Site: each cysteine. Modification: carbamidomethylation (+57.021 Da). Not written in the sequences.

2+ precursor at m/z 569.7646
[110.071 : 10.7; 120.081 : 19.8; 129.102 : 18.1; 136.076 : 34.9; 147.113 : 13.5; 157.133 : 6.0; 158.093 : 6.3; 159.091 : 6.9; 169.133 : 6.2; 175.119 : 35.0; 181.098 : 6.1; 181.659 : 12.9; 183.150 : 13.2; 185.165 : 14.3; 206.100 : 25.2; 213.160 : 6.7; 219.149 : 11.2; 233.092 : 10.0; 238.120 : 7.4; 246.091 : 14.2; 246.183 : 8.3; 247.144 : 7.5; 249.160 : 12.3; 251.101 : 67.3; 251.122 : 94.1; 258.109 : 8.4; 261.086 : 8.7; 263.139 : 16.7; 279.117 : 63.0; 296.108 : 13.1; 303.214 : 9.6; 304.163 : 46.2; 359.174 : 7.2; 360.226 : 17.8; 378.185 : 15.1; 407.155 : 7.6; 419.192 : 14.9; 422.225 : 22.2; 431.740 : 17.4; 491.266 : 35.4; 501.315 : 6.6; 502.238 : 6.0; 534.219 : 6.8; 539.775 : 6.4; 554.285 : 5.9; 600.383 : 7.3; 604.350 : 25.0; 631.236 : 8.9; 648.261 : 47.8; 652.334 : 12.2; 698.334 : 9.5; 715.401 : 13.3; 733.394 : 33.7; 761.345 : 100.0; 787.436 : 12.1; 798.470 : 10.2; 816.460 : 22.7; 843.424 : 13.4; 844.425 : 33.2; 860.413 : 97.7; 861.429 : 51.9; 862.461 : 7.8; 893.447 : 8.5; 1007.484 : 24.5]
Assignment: MFVLNDDER
Estimated probability: 99%
Lower-ranked matches: -
Elemental formula: C48H75N13O17S
Precursor mass error: +1.9 ppm
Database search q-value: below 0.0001
Protein match: Probable acyl-CoA dehydrogenase FadE9 (fadE9, I6Y4R2)
Precursor neutral mass: 1137.515 Da
Residues whose order the peaks leave open: none
Identified fragments:
y(6)	761.345
y(7)	860.413
a(2)	251.122
b(2)	279.117
y(5)	648.261
y(2)	304.163
b(4)	491.266
y(1)	175.119
y(8)	1007.484
imm. F	120.081
b(3)	378.185
y(3)	419.192
int VL-CO	185.165
int FV-CO	219.149
y(5)-NH3	631.236
int FV	247.144
y(4)	534.219
int VL	213.160
y(1)-NH3	158.093
Looks chimeric with: DYQELMNVK, charge 2, m/z 570.27; its peaks: y(1) 147.113, y(2) 246.183, y(3) 360.226, b(3) 407.155, y(5) 604.350, y(6) 733.394

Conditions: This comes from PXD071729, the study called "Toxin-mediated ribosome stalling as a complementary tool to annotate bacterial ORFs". Taxon: Mycobacterium tuberculosis H37Rv. The proteins were cleaved with trypsin. Analysis was carried out on Orbitrap Eclipse.